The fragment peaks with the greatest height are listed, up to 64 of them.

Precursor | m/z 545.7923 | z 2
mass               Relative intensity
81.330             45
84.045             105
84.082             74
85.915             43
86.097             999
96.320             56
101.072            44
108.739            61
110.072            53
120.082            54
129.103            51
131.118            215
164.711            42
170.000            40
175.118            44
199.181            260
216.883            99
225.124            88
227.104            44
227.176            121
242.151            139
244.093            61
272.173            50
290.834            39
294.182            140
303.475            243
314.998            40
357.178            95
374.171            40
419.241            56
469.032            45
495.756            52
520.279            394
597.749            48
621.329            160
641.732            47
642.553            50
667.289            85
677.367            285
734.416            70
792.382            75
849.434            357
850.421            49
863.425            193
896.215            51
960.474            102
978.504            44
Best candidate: LQDITPEFK (very strong, 99%)
Modified residues: none
Calculated monoisotopic mass: 1089.5706 Da
Taxon: Drosophila melanogaster
Peak assignments: 86.10: Imm-L/I | 520.28: y_4 | 849.43: y_7 | 621.33: y_5 | 294.18: y_2 | 242.15: b_2 | 84.05: Imm-E-H2O | 960.47: y_8-NH3 | 357.18: b_3 | 225.12: b_2-NH3 | 84.08: Imm-K-NH3 | 734.42: y_6 | 244.09: QD internal | 120.08: Imm-F | 129.10: y_1-H2O | 227.10: PE internal | 101.07: Imm-Q | 374.17: PEF internal

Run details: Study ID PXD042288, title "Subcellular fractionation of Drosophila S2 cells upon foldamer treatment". Material from Drosophila melanogaster was analysed. Protease used: trypsin. Instrument = Q Exactive HF; fragmentation = HCD.